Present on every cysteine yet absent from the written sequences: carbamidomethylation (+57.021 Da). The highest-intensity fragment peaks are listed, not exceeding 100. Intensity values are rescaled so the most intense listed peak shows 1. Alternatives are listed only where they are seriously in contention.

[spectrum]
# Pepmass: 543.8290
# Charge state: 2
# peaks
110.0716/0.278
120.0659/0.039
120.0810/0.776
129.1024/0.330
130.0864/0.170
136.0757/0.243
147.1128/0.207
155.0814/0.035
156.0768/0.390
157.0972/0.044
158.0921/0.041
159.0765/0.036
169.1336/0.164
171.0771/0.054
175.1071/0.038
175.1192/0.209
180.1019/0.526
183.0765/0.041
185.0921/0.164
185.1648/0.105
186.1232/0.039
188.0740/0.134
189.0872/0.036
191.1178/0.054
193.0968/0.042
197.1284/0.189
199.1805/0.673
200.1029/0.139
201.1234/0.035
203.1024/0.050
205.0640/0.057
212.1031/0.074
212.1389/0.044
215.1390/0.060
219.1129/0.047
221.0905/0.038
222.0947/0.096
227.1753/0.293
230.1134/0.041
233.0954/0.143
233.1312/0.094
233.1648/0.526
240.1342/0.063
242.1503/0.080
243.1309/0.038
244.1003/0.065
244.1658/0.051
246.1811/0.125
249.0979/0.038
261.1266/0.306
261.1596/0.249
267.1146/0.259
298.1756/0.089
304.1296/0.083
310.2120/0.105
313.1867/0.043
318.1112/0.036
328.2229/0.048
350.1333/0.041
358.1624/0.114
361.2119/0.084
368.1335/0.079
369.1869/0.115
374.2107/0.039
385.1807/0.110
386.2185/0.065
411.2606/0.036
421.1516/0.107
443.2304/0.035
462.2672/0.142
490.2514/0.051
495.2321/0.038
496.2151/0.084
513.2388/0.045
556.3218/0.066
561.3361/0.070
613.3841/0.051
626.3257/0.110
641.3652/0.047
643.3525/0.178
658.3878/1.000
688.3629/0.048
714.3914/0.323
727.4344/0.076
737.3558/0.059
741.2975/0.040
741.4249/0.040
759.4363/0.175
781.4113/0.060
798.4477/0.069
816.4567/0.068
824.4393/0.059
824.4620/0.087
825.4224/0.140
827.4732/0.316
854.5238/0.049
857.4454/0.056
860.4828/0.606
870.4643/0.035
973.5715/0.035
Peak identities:
175.1192: y1 +R
462.2672: y4 +TSV
561.3361: y5 +V
658.3878: y6 +P
759.4363: y7 +T
860.4828: y8 +T
973.5715: y9 +L
227.1753: b2 +LL
328.2229: b3 +T
158.0921: y1-17
641.3652: y6-17
741.4249: y7-18
310.2120: b3-18
411.2606: b4-18
199.1805: a2
298.1756: internal-TPV
Candidates: {"LLTTPVTSVR": "very high, 99%"}
Calculated monoisotopic mass: 1085.6445 Da
Mass error: -0.9 ppm
Explained intensity: 27%
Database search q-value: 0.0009
Precursor neutral mass: 1085.643 Da

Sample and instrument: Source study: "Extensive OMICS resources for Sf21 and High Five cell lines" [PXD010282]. Species listed for the study: Spodoptera frugiperda and Trichoplusia ni. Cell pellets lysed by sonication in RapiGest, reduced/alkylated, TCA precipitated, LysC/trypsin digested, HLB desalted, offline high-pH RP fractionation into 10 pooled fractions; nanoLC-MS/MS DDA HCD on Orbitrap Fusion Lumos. Sample conditions: strain: Sf21; material: cells; extract: tryptic peptides, high pH reversed-phase prefractionated; method: MaxQuant Andromeda peak list, HCD FTMS. The proteins underwent trypsin digestion. Note that fragments of known charge are reported as if singly charged.